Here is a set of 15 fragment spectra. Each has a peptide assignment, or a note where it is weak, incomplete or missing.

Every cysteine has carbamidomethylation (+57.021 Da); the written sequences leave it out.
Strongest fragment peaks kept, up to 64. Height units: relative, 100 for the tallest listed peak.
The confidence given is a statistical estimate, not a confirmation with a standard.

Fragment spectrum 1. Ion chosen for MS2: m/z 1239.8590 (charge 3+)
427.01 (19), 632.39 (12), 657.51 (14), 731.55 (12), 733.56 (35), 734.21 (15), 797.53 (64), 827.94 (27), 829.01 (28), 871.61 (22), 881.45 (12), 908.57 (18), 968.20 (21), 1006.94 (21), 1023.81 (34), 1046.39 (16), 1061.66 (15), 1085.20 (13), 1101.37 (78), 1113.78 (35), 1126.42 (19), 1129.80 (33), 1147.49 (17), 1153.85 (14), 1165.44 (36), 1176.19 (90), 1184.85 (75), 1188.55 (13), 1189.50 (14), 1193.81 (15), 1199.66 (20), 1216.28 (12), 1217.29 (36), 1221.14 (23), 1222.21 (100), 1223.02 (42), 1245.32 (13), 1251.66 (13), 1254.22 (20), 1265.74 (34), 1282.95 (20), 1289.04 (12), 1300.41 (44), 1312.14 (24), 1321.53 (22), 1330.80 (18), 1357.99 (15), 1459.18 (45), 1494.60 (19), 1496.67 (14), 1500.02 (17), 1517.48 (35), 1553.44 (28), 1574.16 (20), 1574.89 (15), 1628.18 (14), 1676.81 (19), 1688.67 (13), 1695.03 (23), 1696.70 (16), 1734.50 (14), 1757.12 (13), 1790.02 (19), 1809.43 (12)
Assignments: no ion series assigned
Candidate sequences: unidentified

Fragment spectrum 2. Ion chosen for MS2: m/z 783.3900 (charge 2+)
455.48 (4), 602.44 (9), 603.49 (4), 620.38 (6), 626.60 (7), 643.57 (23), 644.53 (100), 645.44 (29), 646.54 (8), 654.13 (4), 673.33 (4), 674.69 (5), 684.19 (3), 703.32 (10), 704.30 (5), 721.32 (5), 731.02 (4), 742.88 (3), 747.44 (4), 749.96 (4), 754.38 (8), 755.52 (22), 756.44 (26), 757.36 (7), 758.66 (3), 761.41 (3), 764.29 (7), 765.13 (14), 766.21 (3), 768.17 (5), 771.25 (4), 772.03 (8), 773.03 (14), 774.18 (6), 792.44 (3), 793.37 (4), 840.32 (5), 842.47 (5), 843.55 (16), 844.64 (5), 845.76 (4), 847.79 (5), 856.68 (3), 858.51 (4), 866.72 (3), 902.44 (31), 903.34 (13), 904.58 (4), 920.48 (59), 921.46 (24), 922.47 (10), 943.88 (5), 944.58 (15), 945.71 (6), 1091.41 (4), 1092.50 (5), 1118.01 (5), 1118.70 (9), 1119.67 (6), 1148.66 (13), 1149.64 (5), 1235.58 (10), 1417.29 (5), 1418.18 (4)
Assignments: no ion series assigned
Candidate sequences: no confident match

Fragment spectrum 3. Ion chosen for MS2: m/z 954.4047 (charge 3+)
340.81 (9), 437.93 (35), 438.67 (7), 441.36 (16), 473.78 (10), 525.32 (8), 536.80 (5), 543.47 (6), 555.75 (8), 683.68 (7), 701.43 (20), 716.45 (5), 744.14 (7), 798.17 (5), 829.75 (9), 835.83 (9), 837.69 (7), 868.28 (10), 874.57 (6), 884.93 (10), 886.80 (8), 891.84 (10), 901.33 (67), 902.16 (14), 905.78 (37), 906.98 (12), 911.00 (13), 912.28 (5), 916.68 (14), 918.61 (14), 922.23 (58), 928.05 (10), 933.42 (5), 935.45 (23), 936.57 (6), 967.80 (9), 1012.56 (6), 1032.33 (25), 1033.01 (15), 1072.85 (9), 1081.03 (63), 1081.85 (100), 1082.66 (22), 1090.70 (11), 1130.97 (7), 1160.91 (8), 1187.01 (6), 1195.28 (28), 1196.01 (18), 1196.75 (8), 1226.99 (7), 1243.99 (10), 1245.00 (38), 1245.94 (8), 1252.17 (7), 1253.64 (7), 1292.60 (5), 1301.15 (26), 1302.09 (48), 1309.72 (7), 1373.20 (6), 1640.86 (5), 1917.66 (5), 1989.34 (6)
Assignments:
| m/z | ion |
|---|---|
| 1081.03 | y19 2+ |
| 922.23 | parent-H3PO4 3+ |
| 437.93 | y8 2+ |
| 1195.28 | y22-H3PO4 2+ or y21 2+ |
| 1301.15 | y23 2+ |
| 1032.33 | y18 2+ or y19-H3PO4 2+ |
| 701.43 | b6 |
| 916.68 | y24 3+ |
| 1243.99 | y22 2+ |
| 340.81 | y6 2+ |
| 829.75 | y15 2+ or y22 3+ |
| 967.80 | y17 2+ |
| 525.32 | y5-H2O |
| 886.80 | y16 2+ |
| 744.14 | b12 2+ |
| 837.69 | y16-H3PO4 2+ |
| 874.57 | y8 |
| 543.47 | y5 |
| 798.17 | b7 |
Candidate sequences: {"IM[+15.9949]NPNDPEYNS[+79.9663]DSQSQAPPHPPSSR": "very low, 35%", "IM[+15.9949]NPNDPEYNSDSQS[+79.9663]QAPPHPPSSR": "very low, 30%", "IM[+15.9949]NPNDPEYNSDS[+79.9663]QSQAPPHPPSSR": "very low, 30%"}
The site of the modification is ambiguous.

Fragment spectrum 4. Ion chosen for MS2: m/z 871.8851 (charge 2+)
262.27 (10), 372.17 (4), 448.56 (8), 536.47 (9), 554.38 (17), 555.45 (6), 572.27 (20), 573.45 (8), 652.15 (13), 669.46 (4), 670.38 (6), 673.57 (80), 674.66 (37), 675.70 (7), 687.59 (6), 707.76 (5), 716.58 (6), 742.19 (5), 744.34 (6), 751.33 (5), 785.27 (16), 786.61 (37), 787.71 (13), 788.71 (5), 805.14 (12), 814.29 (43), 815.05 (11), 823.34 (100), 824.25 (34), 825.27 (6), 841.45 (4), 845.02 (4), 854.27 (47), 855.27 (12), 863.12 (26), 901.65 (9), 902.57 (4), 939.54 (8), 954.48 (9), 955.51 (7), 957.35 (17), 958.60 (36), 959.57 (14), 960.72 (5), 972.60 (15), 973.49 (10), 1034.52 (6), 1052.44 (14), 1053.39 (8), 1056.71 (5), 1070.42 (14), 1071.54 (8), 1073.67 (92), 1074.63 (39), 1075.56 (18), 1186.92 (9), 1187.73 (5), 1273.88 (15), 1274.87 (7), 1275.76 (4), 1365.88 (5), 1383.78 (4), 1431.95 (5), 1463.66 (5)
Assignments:
| m/z | ion |
|---|---|
| 823.34 | parent-H3PO4 2+ |
| 1073.67 | y10 |
| 673.57 | y6 |
| 1074.63 | y10 iso1 |
| 674.66 | y6 iso1 |
| 786.61 | y7 |
| 958.60 | y9 |
| 863.12 | parent-H2O 2+ |
| 572.27 | b7-H3PO4 |
| 957.35 | b10 |
| 785.27 | b8 |
| 1273.88 | y12 |
| 972.60 | b11-H3PO4 |
| 1070.42 | b11 |
| 959.57 | y9 iso1 |
| 1052.44 | b11-H2O |
| 787.71 | y7 iso1 |
| 652.15 | b7-H2O |
| 262.27 | y2 |
| 973.49 | b11-H3PO4 iso1 |
| 901.65 | y8 |
| 1186.92 | y11 |
| 939.54 | b10-H2O |
| 448.56 | y4 |
| 1071.54 | b11 iso1 |
| 573.45 | b7-H3PO4 iso1 |
| 1274.87 | y12 iso1 |
| 744.34 | b9-H3PO4 |
| 670.38 | b7 |
| 687.59 | b8-H3PO4 |
| 716.58 | y14 2+ |
| 1187.73 | y11 iso1 |
| 1431.95 | y14 |
| 1056.71 | y10-NH3 |
| 1463.66 | b15-H2O |
| 902.57 | y8 iso1 |
| 372.17 | b5-H3PO4 |
| 1383.78 | b15-H3PO4 |
Candidate sequences: {"SGS[+79.9663]GTSLN[+0.9840]GDLPQSVSR": "low, 55%", "S[+79.9663]GSGTSLN[+0.9840]GDLPQSVSR": "very low, 30%", "SGSGT[+79.9663]SLN[+0.9840]GDLPQSVSR": "very low, 15%"}
The site of the modification is ambiguous.

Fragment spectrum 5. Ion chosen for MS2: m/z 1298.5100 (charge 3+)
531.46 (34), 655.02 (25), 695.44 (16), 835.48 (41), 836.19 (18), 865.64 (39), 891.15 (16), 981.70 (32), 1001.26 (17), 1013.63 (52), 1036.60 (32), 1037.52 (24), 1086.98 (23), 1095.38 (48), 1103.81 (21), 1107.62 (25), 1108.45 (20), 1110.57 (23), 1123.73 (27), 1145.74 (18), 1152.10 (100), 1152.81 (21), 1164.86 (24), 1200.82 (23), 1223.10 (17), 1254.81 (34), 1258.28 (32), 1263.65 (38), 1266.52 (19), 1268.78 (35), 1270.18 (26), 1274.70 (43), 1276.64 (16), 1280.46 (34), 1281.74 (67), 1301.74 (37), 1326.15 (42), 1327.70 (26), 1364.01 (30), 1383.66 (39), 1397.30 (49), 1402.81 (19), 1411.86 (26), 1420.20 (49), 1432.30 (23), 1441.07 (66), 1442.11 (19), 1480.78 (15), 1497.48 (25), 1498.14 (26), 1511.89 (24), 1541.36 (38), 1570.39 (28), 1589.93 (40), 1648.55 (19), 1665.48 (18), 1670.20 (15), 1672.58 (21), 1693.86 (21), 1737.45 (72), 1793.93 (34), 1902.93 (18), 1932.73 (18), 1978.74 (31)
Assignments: no ion series assigned
Candidate sequences: unknown

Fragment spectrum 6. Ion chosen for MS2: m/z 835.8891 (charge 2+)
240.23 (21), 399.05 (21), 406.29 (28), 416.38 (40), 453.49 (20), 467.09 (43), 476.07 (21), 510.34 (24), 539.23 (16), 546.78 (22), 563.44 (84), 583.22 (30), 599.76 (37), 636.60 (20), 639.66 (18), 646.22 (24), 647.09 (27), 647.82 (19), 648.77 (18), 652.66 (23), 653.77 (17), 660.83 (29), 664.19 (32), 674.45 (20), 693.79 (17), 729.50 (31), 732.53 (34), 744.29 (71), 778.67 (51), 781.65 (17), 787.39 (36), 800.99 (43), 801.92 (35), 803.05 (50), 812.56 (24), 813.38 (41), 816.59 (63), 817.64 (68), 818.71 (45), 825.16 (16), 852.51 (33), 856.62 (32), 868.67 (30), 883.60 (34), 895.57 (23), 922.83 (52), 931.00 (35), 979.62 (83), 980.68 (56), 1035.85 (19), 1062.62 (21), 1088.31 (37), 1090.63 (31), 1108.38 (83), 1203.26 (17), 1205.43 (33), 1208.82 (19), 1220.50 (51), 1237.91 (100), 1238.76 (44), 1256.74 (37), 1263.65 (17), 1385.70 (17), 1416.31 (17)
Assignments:
| m/z | ion |
|---|---|
| 1237.91 | y11 |
| 563.44 | y5 or b5 |
| 979.62 | y9 |
| 1108.38 | b10 or y10 |
| 980.68 | y9 iso1 |
| 922.83 | y8 |
| 778.67 | y14 2+ |
| 1238.76 | y11 iso1 |
| 416.38 | y4 |
| 406.29 | a4 |
| 674.45 | b6-H2O |
Candidate sequences: {"N[+0.9840]GNFEEGPYVFPTAK": "low, 55%", "NGN[+0.9840]FEEGPYVFPTAK": "low, 45%"}
The site of the modification is ambiguous.

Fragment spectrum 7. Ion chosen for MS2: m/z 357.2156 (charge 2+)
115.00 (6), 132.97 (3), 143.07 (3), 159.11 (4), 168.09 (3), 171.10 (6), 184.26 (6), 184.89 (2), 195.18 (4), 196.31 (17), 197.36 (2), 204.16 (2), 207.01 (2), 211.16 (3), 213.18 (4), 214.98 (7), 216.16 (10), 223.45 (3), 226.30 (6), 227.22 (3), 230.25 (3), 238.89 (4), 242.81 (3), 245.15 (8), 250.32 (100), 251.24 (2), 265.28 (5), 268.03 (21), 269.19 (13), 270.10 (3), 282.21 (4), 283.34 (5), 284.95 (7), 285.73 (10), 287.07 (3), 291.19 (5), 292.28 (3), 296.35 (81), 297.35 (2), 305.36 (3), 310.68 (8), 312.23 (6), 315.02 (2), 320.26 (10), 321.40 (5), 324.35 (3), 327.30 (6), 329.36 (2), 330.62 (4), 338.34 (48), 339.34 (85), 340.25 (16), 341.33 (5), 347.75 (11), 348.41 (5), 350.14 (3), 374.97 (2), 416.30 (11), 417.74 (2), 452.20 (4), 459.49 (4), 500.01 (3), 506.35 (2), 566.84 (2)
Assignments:
| m/z | ion |
|---|---|
| 250.32 | b3-H2O |
| 339.34 | b4 |
| 268.03 | b3 |
| 171.10 | b2 |
| 452.20 | b5 |
| 143.07 | a2 |
Candidate sequences: {"GLPALN[+0.9840]K": "moderate, 80%"}

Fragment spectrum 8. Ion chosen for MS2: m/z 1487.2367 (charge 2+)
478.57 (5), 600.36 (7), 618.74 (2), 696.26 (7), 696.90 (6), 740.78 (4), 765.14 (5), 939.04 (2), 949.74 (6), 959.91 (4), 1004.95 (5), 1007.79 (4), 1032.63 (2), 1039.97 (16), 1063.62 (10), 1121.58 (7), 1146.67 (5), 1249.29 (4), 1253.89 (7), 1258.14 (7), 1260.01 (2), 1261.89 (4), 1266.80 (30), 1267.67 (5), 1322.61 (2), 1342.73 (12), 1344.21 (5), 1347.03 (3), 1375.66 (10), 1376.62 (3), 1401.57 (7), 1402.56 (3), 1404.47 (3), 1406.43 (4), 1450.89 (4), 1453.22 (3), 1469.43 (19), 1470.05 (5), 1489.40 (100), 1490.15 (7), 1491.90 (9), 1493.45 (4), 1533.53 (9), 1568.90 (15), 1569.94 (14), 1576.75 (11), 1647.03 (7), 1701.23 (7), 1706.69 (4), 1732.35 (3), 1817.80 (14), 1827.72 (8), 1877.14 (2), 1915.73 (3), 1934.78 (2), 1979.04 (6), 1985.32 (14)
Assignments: no ion series assigned
Candidate sequences: not identified

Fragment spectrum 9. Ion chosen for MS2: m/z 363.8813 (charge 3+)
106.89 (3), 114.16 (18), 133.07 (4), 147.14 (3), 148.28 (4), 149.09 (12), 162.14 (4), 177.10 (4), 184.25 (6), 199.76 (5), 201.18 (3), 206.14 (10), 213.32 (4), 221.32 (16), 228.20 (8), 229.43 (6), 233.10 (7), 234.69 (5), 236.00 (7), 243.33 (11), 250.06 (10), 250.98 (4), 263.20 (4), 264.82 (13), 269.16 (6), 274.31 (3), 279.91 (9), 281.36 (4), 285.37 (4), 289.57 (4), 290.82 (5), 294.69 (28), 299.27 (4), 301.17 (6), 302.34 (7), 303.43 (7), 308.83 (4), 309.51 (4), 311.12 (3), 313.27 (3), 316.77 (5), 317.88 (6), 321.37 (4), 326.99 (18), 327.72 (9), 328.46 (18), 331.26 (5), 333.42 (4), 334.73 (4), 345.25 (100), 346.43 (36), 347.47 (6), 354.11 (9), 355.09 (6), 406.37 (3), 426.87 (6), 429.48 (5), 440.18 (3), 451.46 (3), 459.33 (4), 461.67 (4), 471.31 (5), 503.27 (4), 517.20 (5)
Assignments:
| m/z | ion |
|---|---|
| 345.25 | y3 |
| 228.20 | y2-H2O |
| 459.33 | y4 |
Candidate sequences: {"LLKAGM[+15.9949]NVAR via the M+1 peak": "moderate, 80%"}

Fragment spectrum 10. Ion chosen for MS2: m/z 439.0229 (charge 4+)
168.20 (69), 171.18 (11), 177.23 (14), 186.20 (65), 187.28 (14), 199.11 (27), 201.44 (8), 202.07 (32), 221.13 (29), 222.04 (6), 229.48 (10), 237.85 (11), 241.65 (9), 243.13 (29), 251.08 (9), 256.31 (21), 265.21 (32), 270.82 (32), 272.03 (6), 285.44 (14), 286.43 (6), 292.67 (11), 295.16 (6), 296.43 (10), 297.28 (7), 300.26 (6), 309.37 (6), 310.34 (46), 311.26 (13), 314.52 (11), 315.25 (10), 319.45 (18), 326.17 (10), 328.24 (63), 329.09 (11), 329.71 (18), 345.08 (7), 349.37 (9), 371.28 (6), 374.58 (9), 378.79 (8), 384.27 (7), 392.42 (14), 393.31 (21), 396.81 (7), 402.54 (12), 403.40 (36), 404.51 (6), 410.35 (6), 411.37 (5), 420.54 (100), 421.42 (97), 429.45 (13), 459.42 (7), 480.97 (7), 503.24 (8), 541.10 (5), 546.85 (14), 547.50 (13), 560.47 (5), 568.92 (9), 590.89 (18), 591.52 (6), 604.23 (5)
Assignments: no ion series assigned
Candidate sequences: not identified

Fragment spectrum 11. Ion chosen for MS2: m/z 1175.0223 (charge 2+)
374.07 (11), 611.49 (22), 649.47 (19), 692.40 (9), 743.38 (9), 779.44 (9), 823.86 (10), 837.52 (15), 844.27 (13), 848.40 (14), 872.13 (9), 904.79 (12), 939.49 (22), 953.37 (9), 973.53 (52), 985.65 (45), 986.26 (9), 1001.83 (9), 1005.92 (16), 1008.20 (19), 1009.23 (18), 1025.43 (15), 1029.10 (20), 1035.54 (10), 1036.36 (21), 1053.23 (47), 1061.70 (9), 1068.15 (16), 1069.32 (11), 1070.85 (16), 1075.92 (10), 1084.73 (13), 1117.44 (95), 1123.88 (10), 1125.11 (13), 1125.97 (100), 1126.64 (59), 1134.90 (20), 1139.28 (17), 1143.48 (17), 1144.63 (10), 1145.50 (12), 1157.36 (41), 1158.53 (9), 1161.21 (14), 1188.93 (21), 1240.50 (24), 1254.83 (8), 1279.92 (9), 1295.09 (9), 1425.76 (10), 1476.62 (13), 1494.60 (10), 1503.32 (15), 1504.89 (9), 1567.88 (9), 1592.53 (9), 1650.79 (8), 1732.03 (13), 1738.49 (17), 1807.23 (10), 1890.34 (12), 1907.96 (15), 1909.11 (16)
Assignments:
| m/z | ion |
|---|---|
| 1125.97 | parent-H3PO4 2+ |
| 1117.44 | y20 2+ |
| 1053.23 | b20-H3PO4 2+ |
| 1157.36 | b11 |
| 611.49 | b6-H2O |
| 939.49 | b9-H2O |
| 649.47 | y5 |
| 1909.11 | y18-H3PO4 iso1 |
| 837.52 | y7 |
| 1025.43 | y9 |
| 1907.96 | y18-H3PO4 |
| 844.27 | b8 |
| 904.79 | y16 2+ |
| 1494.60 | b14-H2O or y14-H3PO4 |
| 1158.53 | b11 iso1 |
| 953.37 | y17 2+ |
Candidate sequences: {"DNNTPSQSIISS[+79.9663]STSTM[+15.9949]QNLK": "low, 55%", "DNNTPSQSIIS[+79.9663]SSTSTM[+15.9949]QNLK": "very low, 20%", "DNNTPSQSIISSS[+79.9663]TSTM[+15.9949]QNLK": "very low, 10%", "DNNTPSQS[+79.9663]IISSSTSTM[+15.9949]QNLK": "very low, 10%"}
The site of the modification is ambiguous.

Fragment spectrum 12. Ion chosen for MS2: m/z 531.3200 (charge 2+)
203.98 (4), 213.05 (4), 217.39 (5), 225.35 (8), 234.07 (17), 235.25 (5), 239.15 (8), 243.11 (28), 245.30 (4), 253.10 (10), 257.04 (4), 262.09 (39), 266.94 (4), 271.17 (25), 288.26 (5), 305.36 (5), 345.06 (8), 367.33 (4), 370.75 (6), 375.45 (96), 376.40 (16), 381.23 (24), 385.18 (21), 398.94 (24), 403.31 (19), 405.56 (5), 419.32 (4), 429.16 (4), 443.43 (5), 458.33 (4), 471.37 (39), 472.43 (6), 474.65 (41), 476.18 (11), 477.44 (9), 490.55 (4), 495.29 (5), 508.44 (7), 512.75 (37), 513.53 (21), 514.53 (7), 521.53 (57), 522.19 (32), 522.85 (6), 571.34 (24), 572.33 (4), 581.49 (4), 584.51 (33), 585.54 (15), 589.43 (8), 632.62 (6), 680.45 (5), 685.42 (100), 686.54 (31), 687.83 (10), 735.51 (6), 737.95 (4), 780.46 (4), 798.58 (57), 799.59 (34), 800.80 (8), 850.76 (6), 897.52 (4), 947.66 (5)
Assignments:
| m/z | ion |
|---|---|
| 685.42 | y6 |
| 375.45 | b3 |
| 798.58 | y7 |
| 521.53 | parent-H2O 2+ |
| 262.09 | b2 |
| 471.37 | y4 |
| 799.59 | y7 iso1 |
| 584.51 | y5 |
| 522.19 | parent-NH3 2+ |
| 243.11 | y2-NH3 |
| 571.34 | b5-H2O |
| 234.07 | a2 |
| 376.40 | b3 iso1 |
| 585.54 | y5 iso1 |
| 476.18 | b4 |
| 589.43 | b5 |
| 472.43 | y4 iso1 |
| 245.30 | b2-NH3 |
| 458.33 | b4-H2O |
Candidate sequences: {"NFLTLPNIK via the M+2 peak": "high, 90%"}
Calculated monoisotopic mass: 1058.6124 Da
Order not fixed by the main ion series: N1-F2, P6-K9

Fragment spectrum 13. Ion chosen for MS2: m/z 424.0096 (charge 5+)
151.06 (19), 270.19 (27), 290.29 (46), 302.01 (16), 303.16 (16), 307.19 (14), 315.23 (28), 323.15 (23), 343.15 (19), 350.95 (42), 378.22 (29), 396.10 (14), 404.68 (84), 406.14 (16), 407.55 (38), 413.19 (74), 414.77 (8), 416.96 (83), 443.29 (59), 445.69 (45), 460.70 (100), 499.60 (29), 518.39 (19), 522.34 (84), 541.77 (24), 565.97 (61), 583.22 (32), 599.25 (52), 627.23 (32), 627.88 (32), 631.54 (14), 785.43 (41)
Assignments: no ion series assigned
Candidate sequences: unidentified

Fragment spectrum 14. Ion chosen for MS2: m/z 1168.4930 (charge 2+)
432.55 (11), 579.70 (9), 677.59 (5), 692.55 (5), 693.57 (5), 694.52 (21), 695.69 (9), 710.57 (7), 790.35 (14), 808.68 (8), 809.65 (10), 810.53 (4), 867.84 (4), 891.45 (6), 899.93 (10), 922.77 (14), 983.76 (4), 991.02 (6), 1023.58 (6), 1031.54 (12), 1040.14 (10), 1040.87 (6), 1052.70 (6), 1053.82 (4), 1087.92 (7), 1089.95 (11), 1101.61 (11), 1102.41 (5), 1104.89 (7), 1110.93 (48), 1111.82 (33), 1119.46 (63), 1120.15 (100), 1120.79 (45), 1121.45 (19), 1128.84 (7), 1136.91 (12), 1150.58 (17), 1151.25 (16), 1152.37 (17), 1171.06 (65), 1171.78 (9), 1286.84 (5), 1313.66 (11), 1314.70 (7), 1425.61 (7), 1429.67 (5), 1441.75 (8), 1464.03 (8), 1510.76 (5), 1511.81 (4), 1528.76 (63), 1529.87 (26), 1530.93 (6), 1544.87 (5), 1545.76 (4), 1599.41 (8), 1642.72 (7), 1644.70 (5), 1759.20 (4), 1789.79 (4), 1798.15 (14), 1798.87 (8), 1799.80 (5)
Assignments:
| m/z | ion |
|---|---|
| 1528.76 | y13 |
| 1119.46 | parent-H3PO4 2+ |
| 1529.87 | y13 iso1 |
| 694.52 | y6 |
| 790.35 | b8-H2O |
| 1798.15 | y16 |
| 922.77 | y8 |
| 432.55 | y4 |
| 1089.95 | y19 2+ |
| 1313.66 | y11 |
| 809.65 | y7 |
| 1040.14 | y18 2+ |
| 695.69 | y6 iso1 |
| 579.70 | y5 |
| 1441.75 | y12 |
| 808.68 | b8 |
| 1642.72 | b15 |
| 1314.70 | y11 iso1 |
| 710.57 | b8-H3PO4 |
| 1023.58 | b10 |
| 1544.87 | b15-H3PO4 |
| 677.59 | y6-NH3 |
| 1429.67 | b14-H3PO4 |
| 810.53 | y7 iso1 |
| 1545.76 | b15-H3PO4 iso1 |
Candidate sequences: {"ASVNS[+79.9663]PTASQM[+15.9949]DELDDFSIGR": "high, 95%", "AS[+79.9663]VNSPTASQM[+15.9949]DELDDFSIGR": "very low, 5%"}
The site of the modification is ambiguous.
Calculated monoisotopic mass: 2334.9675 Da
Order not fixed by the main ion series: A1-S2, N4-S5, P6-A8, M11-E13, S18-R21

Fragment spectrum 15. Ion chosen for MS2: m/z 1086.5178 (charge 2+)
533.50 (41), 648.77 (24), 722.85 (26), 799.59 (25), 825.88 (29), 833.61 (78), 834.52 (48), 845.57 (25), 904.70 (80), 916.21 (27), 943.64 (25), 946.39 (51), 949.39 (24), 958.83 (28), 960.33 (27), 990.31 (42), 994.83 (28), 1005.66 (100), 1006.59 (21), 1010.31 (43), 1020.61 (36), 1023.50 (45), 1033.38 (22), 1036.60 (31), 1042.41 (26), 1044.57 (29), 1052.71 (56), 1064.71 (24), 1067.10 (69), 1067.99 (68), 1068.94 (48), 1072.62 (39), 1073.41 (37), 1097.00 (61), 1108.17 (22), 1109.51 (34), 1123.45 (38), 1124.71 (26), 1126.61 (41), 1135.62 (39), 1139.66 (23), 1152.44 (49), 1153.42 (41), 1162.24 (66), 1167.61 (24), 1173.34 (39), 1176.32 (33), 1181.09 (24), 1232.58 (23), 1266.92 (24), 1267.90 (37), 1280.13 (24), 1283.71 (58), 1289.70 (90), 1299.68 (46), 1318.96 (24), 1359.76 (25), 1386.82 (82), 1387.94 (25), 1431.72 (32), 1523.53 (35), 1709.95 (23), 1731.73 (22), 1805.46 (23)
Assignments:
| m/z | ion |
|---|---|
| 1005.66 | y10 |
| 1386.82 | y13 |
| 904.70 | y9 |
| 833.61 | y8 |
| 1152.44 | y11 |
| 834.52 | y8 iso1 |
| 1299.68 | y12 |
| 1153.42 | y11 iso1 |
| 533.50 | y5 |
| 1020.61 | b10 |
| 994.83 | y19 2+ |
| 845.57 | a9 |
| 1387.94 | y13 iso1 |
| 648.77 | y6 |
| 1167.61 | b11 |
| 1139.66 | a11 |
| 1731.73 | y16 |
| 1006.59 | y10 iso1 |
Candidate sequences: {"ALAGQTN[+0.9840]ESFFTANADALSSR": "high, 85%", "ALAGQ[+0.9840]TNESFFTANADALSSR": "very low, 15%"}
The site of the modification is ambiguous.
Calculated monoisotopic mass: 2171.0131 Da
Order not fixed by the main ion series: A1-L2, A3-Q5, T6-E8, N14-A15, A17-R21

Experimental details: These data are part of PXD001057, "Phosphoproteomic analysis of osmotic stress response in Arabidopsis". Source species: Arabidopsis thaliana. What were the spectra measured on? LTQ Orbitrap. Fragment m/z values are accurate only to about 0.5.